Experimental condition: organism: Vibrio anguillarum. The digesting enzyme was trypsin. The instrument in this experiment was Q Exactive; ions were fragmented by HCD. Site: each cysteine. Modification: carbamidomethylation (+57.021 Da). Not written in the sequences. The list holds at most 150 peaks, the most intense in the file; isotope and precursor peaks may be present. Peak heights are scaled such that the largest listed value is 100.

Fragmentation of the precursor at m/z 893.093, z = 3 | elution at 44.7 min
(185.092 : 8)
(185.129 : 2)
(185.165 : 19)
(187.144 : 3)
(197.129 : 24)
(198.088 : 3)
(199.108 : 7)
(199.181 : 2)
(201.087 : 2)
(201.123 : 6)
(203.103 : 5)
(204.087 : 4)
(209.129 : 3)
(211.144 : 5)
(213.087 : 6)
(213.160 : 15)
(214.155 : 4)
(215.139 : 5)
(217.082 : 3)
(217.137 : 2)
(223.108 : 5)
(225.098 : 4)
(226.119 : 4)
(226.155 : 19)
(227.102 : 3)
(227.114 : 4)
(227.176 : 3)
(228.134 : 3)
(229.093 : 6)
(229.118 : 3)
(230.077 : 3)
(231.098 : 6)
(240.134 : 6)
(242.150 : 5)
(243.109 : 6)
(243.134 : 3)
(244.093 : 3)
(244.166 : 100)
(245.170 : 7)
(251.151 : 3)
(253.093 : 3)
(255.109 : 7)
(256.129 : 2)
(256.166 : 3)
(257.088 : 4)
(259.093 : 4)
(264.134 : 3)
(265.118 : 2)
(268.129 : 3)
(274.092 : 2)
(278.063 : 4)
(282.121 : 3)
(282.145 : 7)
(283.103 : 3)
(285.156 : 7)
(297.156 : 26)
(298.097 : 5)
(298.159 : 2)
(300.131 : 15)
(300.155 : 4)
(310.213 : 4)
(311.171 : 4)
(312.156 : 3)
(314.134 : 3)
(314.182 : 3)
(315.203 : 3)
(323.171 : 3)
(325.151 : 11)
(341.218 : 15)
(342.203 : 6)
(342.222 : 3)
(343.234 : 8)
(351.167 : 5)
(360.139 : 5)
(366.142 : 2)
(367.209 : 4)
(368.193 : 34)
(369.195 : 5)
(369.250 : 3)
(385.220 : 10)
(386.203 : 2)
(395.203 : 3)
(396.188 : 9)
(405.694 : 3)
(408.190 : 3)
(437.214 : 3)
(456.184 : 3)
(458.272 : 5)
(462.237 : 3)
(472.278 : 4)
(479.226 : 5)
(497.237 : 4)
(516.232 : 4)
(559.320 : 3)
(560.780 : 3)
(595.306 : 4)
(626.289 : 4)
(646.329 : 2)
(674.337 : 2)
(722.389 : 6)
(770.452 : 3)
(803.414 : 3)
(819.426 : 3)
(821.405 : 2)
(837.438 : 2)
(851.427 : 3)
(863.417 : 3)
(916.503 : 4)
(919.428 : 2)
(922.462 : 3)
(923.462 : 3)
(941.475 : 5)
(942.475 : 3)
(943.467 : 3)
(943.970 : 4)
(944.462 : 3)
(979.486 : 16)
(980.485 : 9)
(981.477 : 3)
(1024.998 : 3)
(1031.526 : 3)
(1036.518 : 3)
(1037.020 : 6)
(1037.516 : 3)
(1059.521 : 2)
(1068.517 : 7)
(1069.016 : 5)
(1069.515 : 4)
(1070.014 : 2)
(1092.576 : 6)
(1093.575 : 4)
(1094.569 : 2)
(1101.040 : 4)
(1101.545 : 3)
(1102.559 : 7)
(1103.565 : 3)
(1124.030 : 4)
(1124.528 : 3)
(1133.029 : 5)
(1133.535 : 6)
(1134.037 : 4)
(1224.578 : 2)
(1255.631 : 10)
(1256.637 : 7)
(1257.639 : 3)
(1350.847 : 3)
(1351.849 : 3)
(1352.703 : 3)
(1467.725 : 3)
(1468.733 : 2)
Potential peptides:
1. AGNGLESYTM[Oxidation]AVN[Deamidated]HLADLTTEEVPK (confidence 90%)
Modifications: oxidation on M10 and deamidation on N13
Elemental formula: C114H181N29O43S
Calculated monoisotopic mass: 2676.2589 Da
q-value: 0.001
Residues the ladder does not order: A1-N3, T9-M10, A11-V12, H14-L15, T19-E21, P24-K25
Assignments:
| m/z | ion |
|---|---|
| 244.166 | y2 |
| 226.155 | y2-H2O |
| 300.131 | b4 |
| 396.188 | b5-NH3 |
| 343.234 | y3 |
| 245.170 | y2 isotope |
| 282.145 | internal-GLE-H2O |
| 285.156 | internal-NGL |
| 1068.517 | y19++ |
| 1102.559 | y10 |
| 243.109 | b3 |
| 1037.020 | y19-CH4SO++ isotope |
| 1133.535 | y20++ isotope |
| 229.093 | internal-GNG |
| 1069.016 | y19++ isotope |
| 360.139 | internal-TEE |
| 1133.029 | y20++ |
| 1134.037 | y20++ 2nd isotope |
| 943.970 | y17++ isotope |
| 1101.040 | y20-CH4SO++ |
| 300.155 | internal-GLE |
| 1124.030 | y20-H2O++ |
| 472.278 | y4 |
| 225.098 | b3-H2O |
| 1069.515 | y19++ 2nd isotope |
| 916.503 | y8 |
| 1101.545 | y20-CH4SO++ isotope |
| 283.103 | b4-NH3 |
| 282.121 | b4-H2O |
| 1036.518 | y19-CH4SO++ |
| 943.467 | y17++ |
| 437.214 | internal-N[Deamidated]HLA |
| 803.414 | y7 |
| 395.203 | b5-H2O |
| 1352.703 | y12 |
| 1037.516 | y19-CH4SO++ 2nd isotope |
| 1124.528 | y20-H2O++ isotope |
| 1031.526 | y9 |
| 1103.565 | y10 isotope |
| 819.426 | y15++ |
| 1467.725 | y13 |
| 1024.998 | y18++ |
| 1468.733 | y13 isotope |
| 1059.521 | y19-H2O++ |
| 1070.014 | y19++ 3rd isotope |